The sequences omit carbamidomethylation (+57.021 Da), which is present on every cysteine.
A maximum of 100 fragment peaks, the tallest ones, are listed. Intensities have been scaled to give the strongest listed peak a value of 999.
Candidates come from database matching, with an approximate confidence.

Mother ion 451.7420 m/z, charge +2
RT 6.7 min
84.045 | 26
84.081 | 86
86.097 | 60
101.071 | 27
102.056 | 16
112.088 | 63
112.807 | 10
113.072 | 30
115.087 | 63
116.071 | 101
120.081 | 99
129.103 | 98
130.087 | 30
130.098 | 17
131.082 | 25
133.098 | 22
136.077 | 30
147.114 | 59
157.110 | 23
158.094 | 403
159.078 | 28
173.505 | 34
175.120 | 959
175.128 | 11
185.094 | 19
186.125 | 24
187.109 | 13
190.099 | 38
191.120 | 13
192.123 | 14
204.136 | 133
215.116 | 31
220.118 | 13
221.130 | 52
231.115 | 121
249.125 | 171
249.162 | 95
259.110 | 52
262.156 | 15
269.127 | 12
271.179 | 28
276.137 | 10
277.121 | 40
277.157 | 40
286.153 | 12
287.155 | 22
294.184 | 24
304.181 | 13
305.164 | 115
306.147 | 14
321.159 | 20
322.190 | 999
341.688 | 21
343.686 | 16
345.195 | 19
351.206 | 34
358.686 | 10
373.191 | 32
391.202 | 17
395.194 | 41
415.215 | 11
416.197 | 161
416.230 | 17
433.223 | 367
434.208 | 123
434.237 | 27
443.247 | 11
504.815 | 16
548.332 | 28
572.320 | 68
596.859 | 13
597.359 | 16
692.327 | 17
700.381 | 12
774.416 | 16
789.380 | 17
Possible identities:
  TTQPVNSR, high
Modified residues: none; Error: +8.5 ppm; Matched intensity: 29%; Cleavages seen: 4 of 7; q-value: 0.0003; From protein: Ubiquitin-activating enzyme E1 1 (UBA1, P22515); Position in protein: 409-416; Protein's organism: Saccharomyces cerevisiae; Neutral mass: 901.469 Da; Order not fixed by the main ion series: P4-N6
Matched peaks:
- imm(Q-NH3), 84.045
- imm(Q), 101.071
- imm(R-NH3), 112.088
- y1-H2O, 157.110
- y1-NH3, 158.094
- y1, 175.120
- b2-H2O, 185.094
- y2, 262.156
- y6-H2O++, 341.688
- y5, 572.320
- y6, 700.381

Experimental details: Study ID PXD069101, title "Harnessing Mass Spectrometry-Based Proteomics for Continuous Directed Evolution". The sample material stems from Saccharomyces cerevisiae. Conditions of this sample: method: nano C18 LC, Orbitrap Fusion DDA, label-free. The proteins had been digested by trypsin. The spectra were recorded with HCD fragmentation.